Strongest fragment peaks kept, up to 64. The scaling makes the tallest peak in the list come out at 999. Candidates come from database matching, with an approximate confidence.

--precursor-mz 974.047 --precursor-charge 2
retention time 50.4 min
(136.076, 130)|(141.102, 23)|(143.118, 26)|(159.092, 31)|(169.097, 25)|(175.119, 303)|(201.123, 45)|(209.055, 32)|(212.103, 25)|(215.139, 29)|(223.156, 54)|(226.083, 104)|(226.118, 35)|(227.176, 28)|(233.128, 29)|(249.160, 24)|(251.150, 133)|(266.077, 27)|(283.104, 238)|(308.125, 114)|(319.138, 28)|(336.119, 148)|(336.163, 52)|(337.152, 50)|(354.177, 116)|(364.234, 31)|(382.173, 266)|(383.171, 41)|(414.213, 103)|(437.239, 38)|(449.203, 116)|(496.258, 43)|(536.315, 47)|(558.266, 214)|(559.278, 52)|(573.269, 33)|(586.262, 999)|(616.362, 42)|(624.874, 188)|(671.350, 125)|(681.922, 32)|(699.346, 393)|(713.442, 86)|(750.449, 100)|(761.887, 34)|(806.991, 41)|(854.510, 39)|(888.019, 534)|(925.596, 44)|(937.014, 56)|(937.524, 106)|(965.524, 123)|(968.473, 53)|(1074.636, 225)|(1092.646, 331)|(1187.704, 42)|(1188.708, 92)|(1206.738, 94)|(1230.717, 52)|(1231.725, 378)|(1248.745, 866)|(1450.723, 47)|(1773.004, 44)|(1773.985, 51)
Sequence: (cam)-DYLHLPPEIVPATLRR, 85%
Theoretical neutral mass: 1946.0738 Da | Cleavages seen: 8 of 15 | From protein: Small ribosomal subunit protein eS10 (RPS10, P46783) | Protein's organism: Homo sapiens | Order not fixed by the main ion series: P6-E8, I9-V10, P11-R15
Ion assignments: 136.076 (immonium Y); 141.102 (int. PA-28); 169.097 (int. PA); 175.119 (y1); 215.139 (int. TL); 223.156 (int. LH-28); 251.150 (int. LH); 308.125 (a2); 336.119 (b2); 364.234 (int. LHL); 414.213 (int. YLH); 437.239 (int. LPPE); 449.203 (b3); 558.266 (a4); 586.262 (b4); 616.362 (y11-17^2+); 624.874 (y11^2+); 671.350 (a5); 699.346 (b5); 713.442 (y6); 888.019 (y15^2+); 925.596 (y8); 965.524 (parent-17^2+); 1231.725 (y11-17); 1248.745 (y11)

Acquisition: In terms of species, the sample is from Homo sapiens. Experimental condition: strain: HEK293T; material: cells; treatment: paclitaxel (mitotic arrest); time: mitosis; medium: DMEM with 10% fetal bovine serum; extract: anti-FLAG immunoprecipitation, in-gel digest. Cleavage enzyme: trypsin. The peptide ions were fragmented by HCD; the mass spectrometer was Q Exactive HF.